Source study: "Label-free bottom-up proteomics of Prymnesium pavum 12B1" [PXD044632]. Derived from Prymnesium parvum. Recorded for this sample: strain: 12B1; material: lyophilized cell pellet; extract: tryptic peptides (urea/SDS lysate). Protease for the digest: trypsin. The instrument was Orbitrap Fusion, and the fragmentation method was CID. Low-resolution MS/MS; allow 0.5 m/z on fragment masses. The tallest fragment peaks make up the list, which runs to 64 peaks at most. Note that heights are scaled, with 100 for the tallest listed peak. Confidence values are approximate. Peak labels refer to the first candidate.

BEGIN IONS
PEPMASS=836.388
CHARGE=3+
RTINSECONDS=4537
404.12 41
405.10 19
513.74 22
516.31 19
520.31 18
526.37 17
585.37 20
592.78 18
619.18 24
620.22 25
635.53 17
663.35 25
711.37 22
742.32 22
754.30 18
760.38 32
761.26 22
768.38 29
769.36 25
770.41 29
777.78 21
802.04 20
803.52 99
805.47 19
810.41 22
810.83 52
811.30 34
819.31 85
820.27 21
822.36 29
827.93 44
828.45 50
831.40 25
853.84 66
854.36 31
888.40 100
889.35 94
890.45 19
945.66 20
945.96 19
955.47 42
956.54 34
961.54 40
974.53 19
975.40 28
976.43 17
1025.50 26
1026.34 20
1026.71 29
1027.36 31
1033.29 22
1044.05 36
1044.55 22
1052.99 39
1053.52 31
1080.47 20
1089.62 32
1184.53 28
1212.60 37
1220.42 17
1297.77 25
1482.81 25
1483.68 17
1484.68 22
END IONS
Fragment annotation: 404.12 is y3, 592.78 is b11^2, 619.18 is y5, 742.32 is b13^2, 810.83 is b14^2, 822.36 is b8-H2O, 831.40 is y7, 888.40 is y8, 955.47 is b9, 1025.50 is y9, 1026.34 is y9 M+1, 1052.99 is b19^2, 1482.81 is b13, 1483.68 is b13 M+1
Top hit: TEGRPLDADVELWHGPDNTPC[Carbamidomethyl]K
Certainty: strong, 90%
Elemental formula: C107H163N31O37S | Explained intensity: 24% | Bond coverage: 7 of 21 | Order not shown by the fragments: T1-D9, V10-E11, L12-W13, P16-D17, N18-T19, P20-K22